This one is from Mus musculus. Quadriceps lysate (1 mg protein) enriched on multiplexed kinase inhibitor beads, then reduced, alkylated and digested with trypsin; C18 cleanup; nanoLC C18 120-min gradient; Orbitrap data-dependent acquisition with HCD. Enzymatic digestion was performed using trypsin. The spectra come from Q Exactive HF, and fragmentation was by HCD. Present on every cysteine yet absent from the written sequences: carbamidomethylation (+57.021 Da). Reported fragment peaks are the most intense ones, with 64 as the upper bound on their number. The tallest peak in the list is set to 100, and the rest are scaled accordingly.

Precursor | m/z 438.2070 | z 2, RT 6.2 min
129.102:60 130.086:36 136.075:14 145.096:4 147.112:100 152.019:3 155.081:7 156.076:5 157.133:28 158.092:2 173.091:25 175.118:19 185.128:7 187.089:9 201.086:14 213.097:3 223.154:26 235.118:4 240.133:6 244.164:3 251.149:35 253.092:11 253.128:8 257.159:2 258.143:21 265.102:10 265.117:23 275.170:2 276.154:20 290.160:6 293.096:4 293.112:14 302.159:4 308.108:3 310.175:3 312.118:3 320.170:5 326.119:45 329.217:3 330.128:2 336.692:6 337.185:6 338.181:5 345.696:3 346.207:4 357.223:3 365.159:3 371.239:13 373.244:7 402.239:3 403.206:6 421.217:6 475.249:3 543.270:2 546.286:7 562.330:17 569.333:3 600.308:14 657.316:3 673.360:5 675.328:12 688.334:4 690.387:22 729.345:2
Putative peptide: AEEAEAQK
How sure: high, 99%
PTMs: none; Calculated monoisotopic mass: 874.4032 Da; Bond coverage: 6 of 7; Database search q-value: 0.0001; Species: Mus musculus; Order taken from the database: A1-E2
Explained peaks: 129.10 is y1-H2O | 130.09 is y1-NH3 | 147.11 is y1 | 173.09 is a2 | 201.09 is b2 | 257.16 is y2-H2O | 258.14 is y2-NH3 | 275.17 is y2 | 312.12 is b3-H2O | 330.13 is b3 | 346.21 is y3 | 475.25 is y4 | 546.29 is y5 | 657.32 is y6-H2O | 675.33 is y6